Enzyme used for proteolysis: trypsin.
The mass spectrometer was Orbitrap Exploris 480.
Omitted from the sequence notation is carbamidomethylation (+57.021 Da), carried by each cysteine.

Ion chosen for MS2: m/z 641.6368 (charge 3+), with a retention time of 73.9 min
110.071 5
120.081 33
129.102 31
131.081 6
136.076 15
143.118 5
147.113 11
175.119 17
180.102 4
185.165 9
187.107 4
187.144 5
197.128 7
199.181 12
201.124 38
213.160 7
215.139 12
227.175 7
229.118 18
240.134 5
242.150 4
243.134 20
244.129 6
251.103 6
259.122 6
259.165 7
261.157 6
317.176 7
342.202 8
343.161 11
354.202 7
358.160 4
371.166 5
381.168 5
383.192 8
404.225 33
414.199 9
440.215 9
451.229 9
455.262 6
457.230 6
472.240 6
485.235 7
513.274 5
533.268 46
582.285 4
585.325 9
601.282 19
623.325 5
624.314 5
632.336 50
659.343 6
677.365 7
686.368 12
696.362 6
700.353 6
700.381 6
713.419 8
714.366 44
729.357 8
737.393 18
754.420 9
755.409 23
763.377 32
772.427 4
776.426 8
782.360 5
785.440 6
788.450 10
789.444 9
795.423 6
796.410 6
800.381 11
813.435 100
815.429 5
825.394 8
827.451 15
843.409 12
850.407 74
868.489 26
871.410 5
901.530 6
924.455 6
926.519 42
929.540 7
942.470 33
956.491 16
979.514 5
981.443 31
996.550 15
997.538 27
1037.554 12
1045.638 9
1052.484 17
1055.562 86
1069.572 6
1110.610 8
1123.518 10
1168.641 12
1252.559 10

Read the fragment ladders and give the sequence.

A neutral mass of 1921.889 Da follows from the precursor at m/z 641.6368 with charge 3+.

y series from the C-terminal end, starting value H2O + H+ (19.018):
y1 175.119: +156.101 = R
y 404.225: +229.106 = tentatively Q + T, order unknown
y 533.268: +129.043 = E
y 632.336: +99.068 = V
y 763.377: +131.041 = M
y 850.407: +87.030 = S
y 981.443: +131.036 = M
y 1052.484: +71.041 = A
y 1123.518: +71.034 = A
y 1252.559: +129.041 = E
Interval from the last y ion to the full peptide (MH+): 670.34 = a stretch that the mass alone does not identify

b ions, from the N-terminus, starting at a proton (1.007):
b2 229.118: +228.111 = tentatively D + L/I, or E + V, or M + P, order unknown
b3 343.161: +114.043 = N
b4 414.199: +71.038 = A
b5 485.235: +71.036 = A
b 800.381: +315.146 = a stretch that the mass alone does not identify
b 871.410: +71.029 = A

Given the precursor mass, the b ion at 485.235 and the y ion at 1252.559 break bonds that are 186.11 apart: tentatively S + V, order unknown

From these steps alone: [228.111]NAA[186.11]EAAMSMVE[229.106]R.

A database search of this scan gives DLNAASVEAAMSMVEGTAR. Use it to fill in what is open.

The gap of 228.111 is DL, calculated 228.111.
The gap of 186.11 is SV, calculated 186.100.
The gap of 229.106 is GTA, calculated 229.106.
The whole peptide comes to 1921.887 Da, against 1921.889 measured.

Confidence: confident, 99%
Assigned peaks:
m/z 850.407: y8
m/z 632.336: y6
m/z 533.268: y5
m/z 201.124: a2
m/z 404.225: y4
m/z 763.377: y7
m/z 981.443: y9
m/z 229.118: b2
m/z 1052.484: y10
m/z 175.119: y1
m/z 800.381: b8
m/z 343.161: b3
m/z 1252.559: y12
m/z 1123.518: y11
m/z 414.199: b4
m/z 485.235: b5
m/z 871.410: b9
m/z 782.360: b8-H2O